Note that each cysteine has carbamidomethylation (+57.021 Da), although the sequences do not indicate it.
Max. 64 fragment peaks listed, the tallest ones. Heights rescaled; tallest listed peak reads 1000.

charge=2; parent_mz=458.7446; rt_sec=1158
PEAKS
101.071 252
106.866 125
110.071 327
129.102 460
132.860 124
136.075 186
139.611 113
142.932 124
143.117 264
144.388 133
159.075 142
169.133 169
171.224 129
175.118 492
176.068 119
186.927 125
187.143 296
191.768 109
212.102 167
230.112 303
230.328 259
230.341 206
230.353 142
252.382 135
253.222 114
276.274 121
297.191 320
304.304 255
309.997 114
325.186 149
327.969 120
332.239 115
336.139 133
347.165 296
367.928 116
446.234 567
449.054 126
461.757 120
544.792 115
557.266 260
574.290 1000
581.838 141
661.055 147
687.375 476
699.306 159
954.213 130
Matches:
1) AGTLQVGDR [confident]
Taxon: Homo sapiens; Observed mass: 915.475 Da; Order not shown by the fragments: A1-T3, G7-D8
Fragment assignments: a2 at 101.071; y1 at 175.118; b3-18 at 212.102; b3 at 230.112; b4-18 at 325.186; y3 at 347.165; y4 at 446.234; y5-17 at 557.266; y5 at 574.290; y6 at 687.375

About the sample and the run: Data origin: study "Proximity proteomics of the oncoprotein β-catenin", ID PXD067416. The sample was prepared from Homo sapiens. The sample: strain: HEK293T; material: cells, streptavidin pull-down of biotinylated proteins; treatment: biotin; dose: 500 µM biotin; time: 0.5 h biotin labelling; medium: DMEM with 10% fetal bovine serum. Proteins were proteolysed with trypsin. The measurements used LTQ Orbitrap Velos as the mass spectrometer and HCD for fragmentation.